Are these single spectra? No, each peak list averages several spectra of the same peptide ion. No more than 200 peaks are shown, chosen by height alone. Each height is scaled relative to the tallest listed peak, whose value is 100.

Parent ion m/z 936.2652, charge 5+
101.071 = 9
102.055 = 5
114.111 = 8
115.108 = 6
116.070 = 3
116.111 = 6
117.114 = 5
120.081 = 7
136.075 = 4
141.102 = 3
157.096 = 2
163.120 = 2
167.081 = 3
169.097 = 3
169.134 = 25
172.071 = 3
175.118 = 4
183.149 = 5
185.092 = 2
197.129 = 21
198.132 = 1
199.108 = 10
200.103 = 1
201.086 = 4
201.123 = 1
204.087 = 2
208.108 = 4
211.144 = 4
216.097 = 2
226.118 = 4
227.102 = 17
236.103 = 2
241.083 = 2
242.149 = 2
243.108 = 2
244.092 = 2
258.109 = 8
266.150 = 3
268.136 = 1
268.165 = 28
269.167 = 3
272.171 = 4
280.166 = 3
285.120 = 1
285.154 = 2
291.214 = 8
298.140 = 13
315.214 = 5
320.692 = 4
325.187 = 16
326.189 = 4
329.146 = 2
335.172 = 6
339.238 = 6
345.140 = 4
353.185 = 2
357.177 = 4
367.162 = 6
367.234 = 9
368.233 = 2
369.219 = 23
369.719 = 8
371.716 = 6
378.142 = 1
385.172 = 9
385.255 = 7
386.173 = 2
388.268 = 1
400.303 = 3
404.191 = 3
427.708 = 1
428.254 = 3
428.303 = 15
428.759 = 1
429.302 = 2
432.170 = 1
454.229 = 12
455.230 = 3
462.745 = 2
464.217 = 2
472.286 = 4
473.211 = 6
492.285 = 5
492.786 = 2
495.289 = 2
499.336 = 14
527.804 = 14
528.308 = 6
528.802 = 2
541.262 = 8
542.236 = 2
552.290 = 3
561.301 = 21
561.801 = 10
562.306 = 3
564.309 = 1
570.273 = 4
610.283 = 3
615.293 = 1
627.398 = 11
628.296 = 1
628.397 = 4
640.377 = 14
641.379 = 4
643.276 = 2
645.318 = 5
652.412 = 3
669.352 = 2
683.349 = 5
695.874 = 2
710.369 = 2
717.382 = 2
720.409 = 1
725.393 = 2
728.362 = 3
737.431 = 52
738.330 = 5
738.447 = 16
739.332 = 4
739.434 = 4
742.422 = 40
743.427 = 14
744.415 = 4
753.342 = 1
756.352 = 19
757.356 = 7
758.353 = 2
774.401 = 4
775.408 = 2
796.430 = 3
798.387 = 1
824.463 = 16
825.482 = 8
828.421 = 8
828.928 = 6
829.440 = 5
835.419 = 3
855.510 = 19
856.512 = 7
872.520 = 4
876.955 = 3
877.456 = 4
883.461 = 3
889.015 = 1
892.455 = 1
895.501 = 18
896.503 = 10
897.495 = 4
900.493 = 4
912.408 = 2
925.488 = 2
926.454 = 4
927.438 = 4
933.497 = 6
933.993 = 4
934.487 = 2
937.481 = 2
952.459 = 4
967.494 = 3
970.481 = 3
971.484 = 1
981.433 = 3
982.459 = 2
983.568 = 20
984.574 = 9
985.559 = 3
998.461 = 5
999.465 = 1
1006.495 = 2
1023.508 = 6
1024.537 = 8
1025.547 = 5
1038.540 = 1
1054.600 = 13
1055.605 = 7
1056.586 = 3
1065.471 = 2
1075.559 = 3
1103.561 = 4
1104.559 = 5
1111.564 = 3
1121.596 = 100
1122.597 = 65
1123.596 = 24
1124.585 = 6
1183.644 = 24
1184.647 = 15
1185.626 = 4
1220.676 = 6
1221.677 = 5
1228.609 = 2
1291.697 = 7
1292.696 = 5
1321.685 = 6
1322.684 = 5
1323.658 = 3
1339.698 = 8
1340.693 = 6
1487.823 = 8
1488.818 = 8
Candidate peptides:
1. [iTRAQ4plex]-GLLAQDLQAESS[Phospho]PPAS[Phospho]PLLNGAPVQESSQPVAVPEASPPASPLR (70%)
2. [iTRAQ4plex]-GLLAQDLQAES[Phospho]SPPAS[Phospho]PLLNGAPVQESSQPVAVPEASPPASPLR (15%)
These differ only in where the modification sits.
Source protein: Protein Niban 2 (Niban2, Q8R1F1)
Protein positions: 659-702
Species: Mus musculus
What each peak is for the first candidate:
mz,ion
101.071,immonium Q
102.055,immonium E
114.111,reporter ion
115.108,reporter ion
116.111,reporter ion
117.114,reporter ion
141.102,internal-PA-CO
157.096,internal-SP-CO
167.081,internal-SP-H2O
169.097,internal-PA
169.134,internal-PV-CO
172.071,internal-NG
175.118,y1
183.149,internal-PL-CO
185.092,internal-SP
197.129,internal-PV
198.132,internal-PV iso1
199.108,internal-PE-CO
200.103,internal-AQ
201.086,internal-AE
211.144,internal-PL
216.097,internal-SQ
226.118,internal-QP
227.102,internal-PE
242.149,internal-LQ
243.108,internal-NGA
244.092,internal-QD
258.109,internal-QE
266.150,internal-PPA
268.165,internal-APV
269.167,internal-APV iso1
285.154,internal-LNG
298.140,internal-PEA
315.214,b2
320.692,y6^2
325.187,internal-PVQ
326.189,internal-PVQ iso1
329.146,internal-QAE
345.140,internal-QES
353.185,internal-ASPP
357.177,internal-QDL
367.234,internal-PVAV
368.233,y3-NH3
369.219,y7^2
369.719,y7^2 iso1
378.142,internal-S[Phospho]PL
385.172,internal-PEAS
385.255,y3
386.173,internal-PEAS iso1
400.303,a3
428.303,b3
429.302,b3 iso1
432.170,internal-QESS
454.229,internal-PVQE
455.230,internal-PVQE iso1
472.286,y4
495.289,internal-PLLNG
499.336,b4
541.262,internal-PVQES
552.290,y11-H2O^2
561.301,y11^2
561.801,y11^2 iso1
562.306,y11^2 iso2
627.398,b5
628.296,internal-PVQESS
628.397,b5 iso1
640.377,y6
641.379,y6 iso1
643.276,internal-PPAS[Phospho]PL
720.409,y7-NH3
725.393,b6-NH3
737.431,y7
742.422,b6
743.427,b6 iso1
744.415,y15^2
824.463,y8
855.510,b7
856.512,b7 iso1
895.501,y9
896.503,y9 iso1
897.495,y9 iso2
983.568,b8
984.574,b8 iso1
1024.537,y10
1025.547,y10 iso1
1054.600,b9
1055.605,b9 iso1
1104.559,y11-NH3
1121.596,y11
1122.597,y11 iso1
1123.596,y11 iso2
1124.585,y11 iso3
1183.644,b10
1184.647,b10 iso1
1291.697,y13
1292.696,y13 iso1
1339.698,b12-H3PO4
1340.693,b12-H3PO4 iso1
1487.823,y15
1488.818,y15 iso1

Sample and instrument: The sample derives from Mus musculus. The technique used to fragment the peptides was HCD.